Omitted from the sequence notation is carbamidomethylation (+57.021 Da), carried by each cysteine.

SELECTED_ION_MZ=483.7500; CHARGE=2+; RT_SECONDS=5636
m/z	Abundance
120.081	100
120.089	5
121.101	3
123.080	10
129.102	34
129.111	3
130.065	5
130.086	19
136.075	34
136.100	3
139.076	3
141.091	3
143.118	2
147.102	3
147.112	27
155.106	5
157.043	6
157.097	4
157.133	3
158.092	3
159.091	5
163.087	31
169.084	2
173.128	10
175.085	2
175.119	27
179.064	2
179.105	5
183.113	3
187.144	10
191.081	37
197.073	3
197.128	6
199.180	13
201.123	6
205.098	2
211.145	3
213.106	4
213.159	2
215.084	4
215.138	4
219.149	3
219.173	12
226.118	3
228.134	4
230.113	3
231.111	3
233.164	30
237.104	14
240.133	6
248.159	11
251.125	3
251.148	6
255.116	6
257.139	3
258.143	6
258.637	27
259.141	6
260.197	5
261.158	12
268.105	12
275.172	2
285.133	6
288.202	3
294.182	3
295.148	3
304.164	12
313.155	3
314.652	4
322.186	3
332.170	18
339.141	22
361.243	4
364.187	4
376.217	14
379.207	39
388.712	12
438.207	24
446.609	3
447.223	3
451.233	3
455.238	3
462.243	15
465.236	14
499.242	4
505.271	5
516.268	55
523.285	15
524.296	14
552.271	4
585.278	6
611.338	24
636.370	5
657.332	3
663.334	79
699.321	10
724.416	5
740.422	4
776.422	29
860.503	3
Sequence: (+43.01)-FLFHMTK
Match confidence: 0.90
Modified residues: carbamylation on the N-terminus
Chemical formula: C46H67N11O10S
Precursor mass error: +6.3 ppm
Explained intensity: 48%
Neutral mass: 965.485 Da
Order not shown by the fragments: none
Interpreted peaks: 120.081 = imm F | 129.102 = y1-H2O | 130.086 = y1-NH3 | 147.112 = y1 | 163.087 = a1 | 191.081 = b1 | 248.159 = y2 | 258.637 = y4(2+) | 304.164 = b2 | 332.170 = y5(2+) | 379.207 = y3 | 388.712 = y6(2+) | 451.233 = b3 | 499.242 = y4-NH3 | 516.268 = y4 | 663.334 = y5 | 776.422 = y6

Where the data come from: Taxonomy: Homo sapiens. Fragmentation used: HCD.